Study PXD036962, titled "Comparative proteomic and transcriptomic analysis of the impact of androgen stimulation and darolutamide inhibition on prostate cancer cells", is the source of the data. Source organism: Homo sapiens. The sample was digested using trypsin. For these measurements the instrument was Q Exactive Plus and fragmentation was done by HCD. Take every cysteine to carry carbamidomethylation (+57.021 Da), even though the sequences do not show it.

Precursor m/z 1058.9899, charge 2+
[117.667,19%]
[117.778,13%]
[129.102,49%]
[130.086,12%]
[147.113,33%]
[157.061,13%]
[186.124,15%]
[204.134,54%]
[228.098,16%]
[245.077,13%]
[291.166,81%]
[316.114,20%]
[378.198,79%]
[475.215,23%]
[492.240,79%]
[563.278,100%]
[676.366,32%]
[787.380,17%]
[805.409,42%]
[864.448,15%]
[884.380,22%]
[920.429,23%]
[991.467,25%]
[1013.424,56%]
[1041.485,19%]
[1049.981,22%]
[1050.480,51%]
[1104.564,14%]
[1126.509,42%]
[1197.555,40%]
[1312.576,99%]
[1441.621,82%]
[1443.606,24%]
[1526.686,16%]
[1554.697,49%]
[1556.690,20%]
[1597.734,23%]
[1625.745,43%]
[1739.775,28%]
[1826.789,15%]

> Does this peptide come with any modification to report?
Yes, as follows: formylation on the N-terminus.

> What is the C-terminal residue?
K, that is, lysine.

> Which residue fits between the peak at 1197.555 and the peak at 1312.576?
For a gap of 115.021, the match is aspartate (D), with residue mass 115.027.

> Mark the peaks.
147.113: y1 +K; 204.134: y2 +G; 291.166: y3 +S; 378.198: y4 +S; 492.240: y5 +N; 563.278: y6 +A; 676.366: y7 +I; 805.409: y8 +E; 920.429: y9 +D; 991.467: y10 +A; 1104.564: y11 +L; 157.061: b1 +(fo)-Q; 228.098: b2 +A; 884.380: b7; 1013.424: b8 +E; 1126.509: b9 +L; 1197.555: b10 +A; 1312.576: b11 +D; 1441.621: b12 +E; 1554.697: b13 +I; 1625.745: b14 +A; 1739.775: b15 +N; 1826.789: b16 +S; 129.102: y1-H2O; 130.086: y1-NH3; 186.124: y2-H2O; 475.215: y5-NH3; 787.380: y8-H2O; 1597.734: a14; 1049.981: p-H2O(2+); 1050.480: p-NH3(2+); 245.077: int(DE); 316.114: int(ADE)

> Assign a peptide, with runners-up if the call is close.
(fo)-QAQQERDELADEIANSSGK
Estimated confidence: very likely, 90%

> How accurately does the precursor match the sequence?
The m/z calculates to 1058.9907, so the error is -0.8 ppm.

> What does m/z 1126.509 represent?
That's b9 at m/z 1126.509, in other words the first 9 residues (QAQQERDEL), charge 1+.

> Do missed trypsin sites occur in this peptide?
1 missed: after R6.

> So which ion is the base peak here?
m/z 563.278 is labelled y6, which refers to the last 6 residues (ANSSGK), charge 1+.